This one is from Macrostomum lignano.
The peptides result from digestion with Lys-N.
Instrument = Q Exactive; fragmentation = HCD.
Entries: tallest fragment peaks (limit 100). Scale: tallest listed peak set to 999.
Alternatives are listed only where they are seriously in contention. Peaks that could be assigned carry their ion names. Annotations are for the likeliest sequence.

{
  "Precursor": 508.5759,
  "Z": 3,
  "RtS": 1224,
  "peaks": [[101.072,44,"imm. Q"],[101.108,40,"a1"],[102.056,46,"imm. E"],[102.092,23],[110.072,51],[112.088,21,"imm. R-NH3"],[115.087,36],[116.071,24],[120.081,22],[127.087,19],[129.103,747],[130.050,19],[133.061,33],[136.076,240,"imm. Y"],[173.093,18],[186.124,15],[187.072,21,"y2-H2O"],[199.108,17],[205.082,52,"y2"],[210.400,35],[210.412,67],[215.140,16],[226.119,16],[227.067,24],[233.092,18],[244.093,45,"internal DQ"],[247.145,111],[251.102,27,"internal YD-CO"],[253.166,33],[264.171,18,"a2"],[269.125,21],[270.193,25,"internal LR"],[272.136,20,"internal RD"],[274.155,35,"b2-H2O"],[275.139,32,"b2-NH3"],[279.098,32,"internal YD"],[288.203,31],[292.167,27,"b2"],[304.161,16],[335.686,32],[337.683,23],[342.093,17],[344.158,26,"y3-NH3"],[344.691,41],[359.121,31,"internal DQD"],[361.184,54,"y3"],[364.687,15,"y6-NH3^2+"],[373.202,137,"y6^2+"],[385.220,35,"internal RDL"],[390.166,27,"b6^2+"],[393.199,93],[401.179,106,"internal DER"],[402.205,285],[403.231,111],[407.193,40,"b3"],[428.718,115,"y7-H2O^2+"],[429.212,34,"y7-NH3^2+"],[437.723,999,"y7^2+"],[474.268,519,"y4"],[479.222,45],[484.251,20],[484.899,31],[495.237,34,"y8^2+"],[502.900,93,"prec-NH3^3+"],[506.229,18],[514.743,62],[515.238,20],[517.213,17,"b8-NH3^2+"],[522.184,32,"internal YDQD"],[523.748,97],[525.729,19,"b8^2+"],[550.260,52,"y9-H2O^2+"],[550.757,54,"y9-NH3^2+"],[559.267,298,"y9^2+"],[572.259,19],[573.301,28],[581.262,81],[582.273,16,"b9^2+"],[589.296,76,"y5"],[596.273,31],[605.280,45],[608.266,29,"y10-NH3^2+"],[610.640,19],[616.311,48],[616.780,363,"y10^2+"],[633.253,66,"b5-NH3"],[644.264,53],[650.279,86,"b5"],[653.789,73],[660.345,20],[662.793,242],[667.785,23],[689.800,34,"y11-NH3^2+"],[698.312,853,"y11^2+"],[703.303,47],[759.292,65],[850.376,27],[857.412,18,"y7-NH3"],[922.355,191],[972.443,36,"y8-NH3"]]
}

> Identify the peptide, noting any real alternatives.
KYDQDERDLRDA
Est. probability: 99%
Alternatives: nothing close

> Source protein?
EF-hand domain-containing protein (BOX15_Mlig012703g3, A0A267H0I8), residues 117 to 128 (shared; other genes: 2).